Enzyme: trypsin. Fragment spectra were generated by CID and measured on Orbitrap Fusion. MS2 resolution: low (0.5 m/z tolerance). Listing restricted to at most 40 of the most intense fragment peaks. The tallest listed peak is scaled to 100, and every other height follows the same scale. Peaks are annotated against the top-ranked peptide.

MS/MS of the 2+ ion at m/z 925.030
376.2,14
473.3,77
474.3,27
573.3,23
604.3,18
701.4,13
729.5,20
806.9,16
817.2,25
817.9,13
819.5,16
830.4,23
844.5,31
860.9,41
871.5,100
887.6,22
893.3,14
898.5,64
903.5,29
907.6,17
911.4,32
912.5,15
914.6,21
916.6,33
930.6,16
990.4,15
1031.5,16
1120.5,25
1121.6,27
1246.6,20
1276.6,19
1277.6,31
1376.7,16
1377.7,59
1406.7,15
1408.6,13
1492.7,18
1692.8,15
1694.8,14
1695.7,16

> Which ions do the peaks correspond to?
376.2: y1
473.3: y2
474.3: y2 M+1
573.3: b3
604.3: y3
701.4: a5
729.5: b5
819.5: y5
830.4: b6
903.5: y6-NH3
911.4: b7-H2O
912.5: b7-H2O M+1
1120.5: y8
1276.6: y10
1376.7: b11

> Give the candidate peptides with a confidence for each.
[TMT6plex]-TIEGVTVTSQMPK[TMT6plex]
Probability: 99%
Competing matches: none

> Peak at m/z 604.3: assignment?
m/z 604.3 is due to y3, that is, the last 3 residues (MPK), charge 1+.

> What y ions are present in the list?
y1, y2, y3, y5, y8 and y10.